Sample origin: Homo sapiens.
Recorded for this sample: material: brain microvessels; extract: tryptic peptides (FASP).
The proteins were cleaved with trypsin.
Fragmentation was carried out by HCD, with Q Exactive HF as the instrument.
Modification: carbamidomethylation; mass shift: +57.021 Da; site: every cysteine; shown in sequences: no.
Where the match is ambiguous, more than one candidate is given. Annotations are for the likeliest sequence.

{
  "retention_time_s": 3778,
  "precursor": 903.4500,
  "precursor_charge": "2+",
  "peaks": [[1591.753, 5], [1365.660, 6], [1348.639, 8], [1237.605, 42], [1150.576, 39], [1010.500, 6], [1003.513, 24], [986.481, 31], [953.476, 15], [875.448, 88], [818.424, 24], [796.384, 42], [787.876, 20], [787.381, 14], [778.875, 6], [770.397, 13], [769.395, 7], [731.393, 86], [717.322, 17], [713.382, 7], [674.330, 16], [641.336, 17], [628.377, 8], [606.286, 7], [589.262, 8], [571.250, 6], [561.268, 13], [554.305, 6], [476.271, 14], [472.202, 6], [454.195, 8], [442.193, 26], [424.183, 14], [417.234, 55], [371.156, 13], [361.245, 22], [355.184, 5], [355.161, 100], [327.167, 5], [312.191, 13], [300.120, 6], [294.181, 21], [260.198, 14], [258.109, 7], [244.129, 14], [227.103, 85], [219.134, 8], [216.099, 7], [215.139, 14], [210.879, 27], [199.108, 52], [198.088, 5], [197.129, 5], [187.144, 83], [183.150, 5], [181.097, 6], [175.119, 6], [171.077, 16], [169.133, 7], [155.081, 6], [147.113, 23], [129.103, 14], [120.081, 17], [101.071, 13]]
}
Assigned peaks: 147.11 = y1 +K, 260.20 = y2 +L, 361.25 = y3 +T, 476.27 = y4 +D, 731.39 = y7 +PSA, 818.42 = y8 +S, 875.45 = y9 +G, 1003.51 = y10 +Q, 1150.58 = y11 +F, 1237.61 = y12 +S, 1365.66 = y13 +Q, 1591.75 = y15 +PE, 796.38 = y15²⁺, 215.14 = b2 +TI, 312.19 = b3 +P, 129.10 = y1-H2O, 713.38 = y7-H2O, 986.48 = y10-NH3, 1348.64 = y13-NH3, 674.33 = y13-H2O²⁺, 787.38 = y15-H2O²⁺, 787.88 = y15-NH3²⁺, 197.13 = b2-H2O, 294.18 = b3-H2O, 187.14 = a2, 198.09 = int. QS-H2O, 199.11 = int. PE-CO, 216.10 = int. QS, 227.10 = int. PE, 258.11 = int. EQ, 355.16 = int. PEQ, 371.16 = int. PSAD, 442.19 = int. PEQS, 472.20 = int. PSADT, 589.26 = int. PEQSF, 717.32 = int. PEQSFQ, 101.07 = Q immonium, 120.08 = F immonium
Matches: {"TIPEQSFQGSPSADTLK": "confident, 99%"}
Mods: none
Formula: C78H124N20O29
Monoisotopic mass: 1804.8843 Da
Cleavages seen: 13 of 16
Source protein: Collagen alpha-2(IV) chain (COL4A2, P08572)
Residues: 1678-1694
Taxon: Homo sapiens
Observed mass: 1804.885 Da
Order not fixed by the main ion series: T1-I2, P11-A13